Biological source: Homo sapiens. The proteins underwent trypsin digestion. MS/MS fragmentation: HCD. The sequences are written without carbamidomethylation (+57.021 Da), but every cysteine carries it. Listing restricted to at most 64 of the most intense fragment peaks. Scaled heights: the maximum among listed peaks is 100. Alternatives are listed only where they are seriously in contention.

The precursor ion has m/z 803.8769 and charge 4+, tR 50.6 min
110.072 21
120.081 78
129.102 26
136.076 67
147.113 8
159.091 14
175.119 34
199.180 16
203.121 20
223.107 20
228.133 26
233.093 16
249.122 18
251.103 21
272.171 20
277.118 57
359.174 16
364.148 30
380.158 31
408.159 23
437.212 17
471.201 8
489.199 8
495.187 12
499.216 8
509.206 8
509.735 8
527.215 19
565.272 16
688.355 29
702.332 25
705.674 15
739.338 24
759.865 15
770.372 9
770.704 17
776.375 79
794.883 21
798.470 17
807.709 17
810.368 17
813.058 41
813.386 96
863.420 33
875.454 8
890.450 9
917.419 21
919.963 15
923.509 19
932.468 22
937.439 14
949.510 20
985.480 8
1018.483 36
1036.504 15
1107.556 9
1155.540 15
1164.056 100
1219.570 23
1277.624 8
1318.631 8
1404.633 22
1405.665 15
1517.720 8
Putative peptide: YSFEMVQPDFELHAISGEITNTHQFDR with an M+1 precursor
ID confidence: fairly high
PTMs: none | Elemental formula: C143H207N37O46S | Theoretical neutral mass: 3210.4717 Da | Intensity explained: 66% | Bond coverage: 16 of 26 | Source protein: Protocadherin Fat 4 (FAT4, Q6V0I7) | Position in protein: 1137-1163
Annotated peaks:
110.07,imm(H)
120.08,imm(F)
136.08,imm(Y)
175.12,y1
223.11,a2
228.13,int VQ
233.09,b2-H2O
249.12,int FE-CO
251.10,b2
277.12,int FE
359.17,int MVQ
364.15,int SFE
380.16,b3-H2O
408.16,int FEM
437.21,y3
489.20,int PDFE
495.19,int SFEM
499.22,a4
509.21,b4-H2O
509.74,y8++
527.22,b4
565.27,y4
702.33,y5
705.67,y18+++
739.34,int PDFELH
776.38,y20+++
794.88,y14++
863.42,y15++
917.42,y7
919.96,y16++
1018.48,y8
1155.54,y20-NH3++
1164.06,y20++
1219.57,y21-NH3++
1277.62,y22++
1404.63,y12
1517.72,y13